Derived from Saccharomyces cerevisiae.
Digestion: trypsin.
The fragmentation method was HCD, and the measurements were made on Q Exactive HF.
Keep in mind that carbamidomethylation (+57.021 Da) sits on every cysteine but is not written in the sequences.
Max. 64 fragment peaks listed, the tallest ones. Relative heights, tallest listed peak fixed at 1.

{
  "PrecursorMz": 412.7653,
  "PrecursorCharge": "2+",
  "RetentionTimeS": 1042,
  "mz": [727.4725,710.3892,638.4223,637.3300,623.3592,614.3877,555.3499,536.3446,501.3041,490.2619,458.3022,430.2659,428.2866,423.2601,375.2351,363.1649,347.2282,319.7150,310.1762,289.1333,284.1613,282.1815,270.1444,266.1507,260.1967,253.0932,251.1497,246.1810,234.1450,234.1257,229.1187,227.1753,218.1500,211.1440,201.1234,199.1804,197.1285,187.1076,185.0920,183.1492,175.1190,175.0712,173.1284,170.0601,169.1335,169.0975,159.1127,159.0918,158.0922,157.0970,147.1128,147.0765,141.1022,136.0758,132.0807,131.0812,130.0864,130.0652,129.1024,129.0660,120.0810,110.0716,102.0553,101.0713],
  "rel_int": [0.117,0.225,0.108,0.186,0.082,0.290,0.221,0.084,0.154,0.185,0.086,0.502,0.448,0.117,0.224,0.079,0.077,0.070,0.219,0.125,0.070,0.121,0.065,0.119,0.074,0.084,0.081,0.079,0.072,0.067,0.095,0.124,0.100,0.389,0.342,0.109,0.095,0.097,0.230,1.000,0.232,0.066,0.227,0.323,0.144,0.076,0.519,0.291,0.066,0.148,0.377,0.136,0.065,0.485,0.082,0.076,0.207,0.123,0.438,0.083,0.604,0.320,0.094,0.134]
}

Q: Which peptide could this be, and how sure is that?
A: PILAPSVK
ID confidence: 98%
Also possible: none in contention

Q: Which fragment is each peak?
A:
y1-H2O: 129.1024
y1-NH3: 130.0864
y1: 147.1128
a2: 183.1492
b2: 211.1440
y2: 246.1810
int PSV-H2O: 266.1507
int LAP: 282.1815
int PSV: 284.1613
y4: 430.2659
y5: 501.3041
y6: 614.3877
y7: 727.4725

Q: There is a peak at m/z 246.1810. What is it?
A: m/z 246.1810 = y2; the last 2 residues (VK), charge 1+.

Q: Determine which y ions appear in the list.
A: y1, y2, y4, y5, y6 and y7.

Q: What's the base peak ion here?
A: At m/z 183.1492 the ion is a2, which denotes the first 2 residues (PI), charge 1+, minus CO.